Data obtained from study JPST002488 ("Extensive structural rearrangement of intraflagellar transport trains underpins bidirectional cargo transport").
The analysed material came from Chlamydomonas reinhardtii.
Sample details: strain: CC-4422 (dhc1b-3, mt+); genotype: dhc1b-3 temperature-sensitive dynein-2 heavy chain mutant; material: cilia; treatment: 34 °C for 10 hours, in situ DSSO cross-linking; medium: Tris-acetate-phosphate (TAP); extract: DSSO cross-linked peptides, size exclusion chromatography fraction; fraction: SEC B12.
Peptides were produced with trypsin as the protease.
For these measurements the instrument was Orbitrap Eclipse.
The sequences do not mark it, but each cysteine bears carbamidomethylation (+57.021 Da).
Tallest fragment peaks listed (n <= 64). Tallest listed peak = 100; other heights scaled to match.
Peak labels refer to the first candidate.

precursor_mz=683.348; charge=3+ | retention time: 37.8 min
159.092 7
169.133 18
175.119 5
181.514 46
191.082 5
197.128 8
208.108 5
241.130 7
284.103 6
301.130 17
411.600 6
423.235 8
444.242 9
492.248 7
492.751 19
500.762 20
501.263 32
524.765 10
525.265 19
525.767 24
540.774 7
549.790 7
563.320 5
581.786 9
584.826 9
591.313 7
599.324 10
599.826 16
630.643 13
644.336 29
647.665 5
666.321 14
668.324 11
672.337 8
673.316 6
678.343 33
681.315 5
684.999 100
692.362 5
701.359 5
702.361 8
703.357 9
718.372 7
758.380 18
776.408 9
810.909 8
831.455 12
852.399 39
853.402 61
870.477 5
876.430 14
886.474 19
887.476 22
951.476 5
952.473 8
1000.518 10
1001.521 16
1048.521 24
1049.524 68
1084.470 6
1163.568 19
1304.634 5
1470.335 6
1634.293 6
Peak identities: 175.119 -> y1 | 423.235 -> y3 | 666.321 -> y5 | 852.399 -> y6 | 951.476 -> y7 | 1048.521 -> y8 | 524.765 -> y8++ | 581.786 -> y9++ | 644.336 -> b6 | 701.359 -> b7 | 758.380 -> b8 | 886.474 -> b9 | 1000.518 -> b10 | 500.762 -> b10++ | 241.130 -> b2-NH3 | 492.248 -> b10-NH3++ | 540.774 -> b11-NH3++ | 159.092 -> immonium W
Assignment: TRTAVDGGKNPVWNETFR - very high, 99%
Matched intensity: 25%; Backbone bonds with an ion: 10 of 17; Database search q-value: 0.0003; Species: Chlamydomonas reinhardtii; Stretches of unproven order: T1-D6, N14-E15, T16-F17